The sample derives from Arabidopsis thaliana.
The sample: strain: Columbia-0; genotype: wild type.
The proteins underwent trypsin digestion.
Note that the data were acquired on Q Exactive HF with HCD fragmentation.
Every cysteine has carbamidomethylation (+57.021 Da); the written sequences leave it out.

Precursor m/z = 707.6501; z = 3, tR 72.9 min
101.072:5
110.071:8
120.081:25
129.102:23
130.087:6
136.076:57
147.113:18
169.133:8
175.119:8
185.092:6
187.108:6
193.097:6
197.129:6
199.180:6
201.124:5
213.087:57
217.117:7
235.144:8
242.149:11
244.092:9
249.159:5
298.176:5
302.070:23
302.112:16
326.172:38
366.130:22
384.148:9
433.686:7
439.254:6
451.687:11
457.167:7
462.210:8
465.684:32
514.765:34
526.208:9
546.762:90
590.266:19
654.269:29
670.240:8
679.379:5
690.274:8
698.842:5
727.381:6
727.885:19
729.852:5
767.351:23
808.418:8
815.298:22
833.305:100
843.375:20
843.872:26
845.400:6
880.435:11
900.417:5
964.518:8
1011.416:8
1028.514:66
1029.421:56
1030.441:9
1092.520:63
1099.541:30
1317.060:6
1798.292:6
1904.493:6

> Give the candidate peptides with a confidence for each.
  ENSHSDYPVPDLLQM(+15.99)M(+15.99)GR: 0.99

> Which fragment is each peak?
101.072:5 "imm(Q)"
110.071:8 "imm(H)"
120.081:25 "none"
129.102:23 "none"
130.087:6 "none"
136.076:57 "imm(Y)"
147.113:18 "none"
169.133:8 "int(PV-CO)"
175.119:8 "y1"
185.092:6 "int(PD-CO)"
187.108:6 "none"
193.097:6 "none"
197.129:6 "int(PV)"
199.180:6 "none"
201.124:5 "none"
213.087:57 "int(PD)"
217.117:7 "none"
235.144:8 "none"
242.149:11 "int(LQ)"
244.092:9 "b2"
249.159:5 "none"
298.176:5 "none"
302.070:23 "none"
302.112:16 "none"
326.172:38 "int(PDL)"
366.130:22 "int(SDY)"
384.148:9 "none"
433.686:7 "none"
439.254:6 "int(PDLL)"
451.687:11 "none"
457.167:7 "b8-NH3++"
462.210:8 "y4-CH4SO"
465.684:32 "b8++"
514.765:34 "y9-CH4SO++"
526.208:9 "y4"
546.762:90 "y9++"
590.266:19 "none"
654.269:29 "y5"
670.240:8 "b6"
679.379:5 "none"
690.274:8 "none"
698.842:5 "none"
727.381:6 "none"
727.885:19 "none"
729.852:5 "none"
767.351:23 "y6"
808.418:8 "none"
815.298:22 "b7-H2O"
833.305:100 "b7"
843.375:20 "none"
843.872:26 "none"
845.400:6 "none"
880.435:11 "y7"
900.417:5 "none"
964.518:8 "none"
1011.416:8 "b9-H2O"
1028.514:66 "y9-CH4SO"
1029.421:56 "b9"
1030.441:9 "none"
1092.520:63 "y9"
1099.541:30 "none"
1317.060:6 "none"
1798.292:6 "none"
1904.493:6 "none"